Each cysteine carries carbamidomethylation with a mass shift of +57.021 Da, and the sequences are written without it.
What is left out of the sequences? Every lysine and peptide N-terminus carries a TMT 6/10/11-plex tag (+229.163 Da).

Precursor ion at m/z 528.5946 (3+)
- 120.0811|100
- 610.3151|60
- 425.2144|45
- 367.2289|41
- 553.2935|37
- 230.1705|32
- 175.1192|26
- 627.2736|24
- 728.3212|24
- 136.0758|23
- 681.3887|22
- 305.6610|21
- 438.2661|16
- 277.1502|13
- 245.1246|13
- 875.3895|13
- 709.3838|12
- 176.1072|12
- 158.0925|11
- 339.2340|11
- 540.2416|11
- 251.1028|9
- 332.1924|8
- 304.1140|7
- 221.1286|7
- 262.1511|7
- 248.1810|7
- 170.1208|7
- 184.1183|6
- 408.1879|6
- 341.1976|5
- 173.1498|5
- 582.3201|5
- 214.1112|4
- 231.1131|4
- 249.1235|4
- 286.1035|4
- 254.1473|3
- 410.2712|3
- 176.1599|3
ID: HADGVFTSDYSR, 99%
Modifications: only the fixed ones | Molecular formula: C66[13C]4H103N18[15N]O23 | Calculated mass: 1582.7579 Da | Mass error: +2.6 ppm | Cleavages seen: 11 of 11 | Source protein: VIP peptides (Vip, P32648) | Position in protein: 81-92 | Precursor neutral mass: 1582.762 Da
Identified fragments: 120.0811: imm F, 136.0758: imm Y, 158.0925: y1-NH3, 175.1192: y1, 184.1183: b1++, 221.1286: int. FT-CO, 230.1705: tag ion, 231.1131: int. FT-H2O, 245.1246: y2-NH3, 249.1235: int. FT, 251.1028: int. YS, 262.1511: y2, 277.1502: b3++, 286.1035: int. TSD-H2O, 304.1140: int. TSD, 305.6610: b4++, 339.2340: a1, 367.2289: b1, 408.1879: y3-NH3, 410.2712: a2, 425.2144: y3, 438.2661: b2, 540.2416: y4, 553.2935: b3, 582.3201: a4, 610.3151: b4, 627.2736: y5, 681.3887: a5, 709.3838: b5, 728.3212: y6, 875.3895: y7

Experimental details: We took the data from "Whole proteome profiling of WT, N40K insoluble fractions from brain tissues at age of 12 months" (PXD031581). Organism(s): Mus musculus. The enzyme used for digestion was trypsin. Acquisition details: instrument Q Exactive HF, fragmentation HCD.